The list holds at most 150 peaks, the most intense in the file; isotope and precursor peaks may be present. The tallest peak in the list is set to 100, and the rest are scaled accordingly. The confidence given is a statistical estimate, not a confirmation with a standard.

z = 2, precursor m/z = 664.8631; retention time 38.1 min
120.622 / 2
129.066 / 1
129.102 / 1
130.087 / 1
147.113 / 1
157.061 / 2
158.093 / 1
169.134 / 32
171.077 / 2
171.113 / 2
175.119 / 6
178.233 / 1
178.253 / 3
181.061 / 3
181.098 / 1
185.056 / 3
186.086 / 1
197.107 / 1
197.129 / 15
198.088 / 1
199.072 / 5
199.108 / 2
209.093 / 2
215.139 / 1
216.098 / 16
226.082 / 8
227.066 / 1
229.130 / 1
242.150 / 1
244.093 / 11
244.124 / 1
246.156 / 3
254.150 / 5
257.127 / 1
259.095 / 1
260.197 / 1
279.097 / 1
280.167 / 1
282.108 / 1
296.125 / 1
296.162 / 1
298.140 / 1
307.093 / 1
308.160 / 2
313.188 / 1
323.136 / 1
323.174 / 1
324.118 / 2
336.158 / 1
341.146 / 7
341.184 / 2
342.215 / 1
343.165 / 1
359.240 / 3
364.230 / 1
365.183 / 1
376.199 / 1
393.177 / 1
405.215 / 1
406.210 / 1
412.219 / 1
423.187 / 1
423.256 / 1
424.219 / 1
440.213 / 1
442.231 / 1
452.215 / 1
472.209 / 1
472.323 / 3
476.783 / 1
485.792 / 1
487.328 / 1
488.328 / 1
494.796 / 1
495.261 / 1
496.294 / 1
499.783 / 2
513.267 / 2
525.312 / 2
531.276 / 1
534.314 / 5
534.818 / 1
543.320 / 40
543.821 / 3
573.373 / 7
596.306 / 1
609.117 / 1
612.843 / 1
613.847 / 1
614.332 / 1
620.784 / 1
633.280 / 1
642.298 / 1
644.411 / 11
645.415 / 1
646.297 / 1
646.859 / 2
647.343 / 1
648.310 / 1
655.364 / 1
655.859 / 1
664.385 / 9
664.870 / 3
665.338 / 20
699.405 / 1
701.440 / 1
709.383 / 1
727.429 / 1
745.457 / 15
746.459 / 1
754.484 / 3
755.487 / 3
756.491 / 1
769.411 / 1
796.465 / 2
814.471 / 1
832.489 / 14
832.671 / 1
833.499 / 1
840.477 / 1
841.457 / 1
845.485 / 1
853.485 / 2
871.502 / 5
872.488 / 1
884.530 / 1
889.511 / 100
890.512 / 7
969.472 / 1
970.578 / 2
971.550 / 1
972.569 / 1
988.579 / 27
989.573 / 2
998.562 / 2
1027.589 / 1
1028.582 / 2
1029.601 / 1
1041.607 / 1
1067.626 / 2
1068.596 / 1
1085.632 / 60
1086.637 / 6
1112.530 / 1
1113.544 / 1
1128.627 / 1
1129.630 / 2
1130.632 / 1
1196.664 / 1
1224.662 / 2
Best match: NEPVGSTATIIAR [very high]
Modifications: none
Monoisotopic mass: 1327.7096 Da
Intensity explained: 76%
Bond coverage: 11 of 12
Precursor neutral mass: 1327.712 Da
Labelled peaks: 158.093 (y1-17), 169.134 (internal PV-28), 175.119 (y1), 197.129 (internal PV), 215.139 (internal TI), 216.098 (a2), 226.082 (b2-18), 227.066 (b2-17), 229.130 (y2-17), 244.093 (b2), 246.156 (y2), 254.150 (internal PVG), 323.136 (b3-18), 324.118 (b3-17), 341.146 (b3), 341.184 (internal PVGS), 342.215 (y3-17), 359.240 (y3), 364.230 (y7-18^2+), 412.219 (a4), 423.187 (b4-17), 440.213 (b4), 442.231 (internal PVGST), 472.323 (y4), 485.792 (y10-18^2+), 494.796 (y10^2+), 513.267 (internal PVGSTA), 534.314 (y11-18^2+), 534.818 (y11-18^2+ iso1), 543.320 (y11^2+), 543.821 (y11^2+ iso1), 573.373 (y5), 644.411 (y6), 645.415 (y6 iso1), 655.859 (precursor-18^2+), 745.457 (y7), 746.459 (y7 iso1), 832.489 (y8), 833.499 (y8 iso1), 871.502 (y9-18), 872.488 (y9-17), 889.511 (y9), 890.512 (y9 iso1), 970.578 (y10-18), 971.550 (y10-17), 988.579 (y10), 1067.626 (y11-18), 1068.596 (y11-17), 1085.632 (y11), 1086.637 (y11 iso1), 1196.664 (y12-18)

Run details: Organism of origin: Moorella thermoacetica ATCC 39073. Experimental condition: strain: ATCC 39073. The protein sample was treated with trypsin for digestion. These are HCD spectra acquired on Orbitrap Fusion Lumos.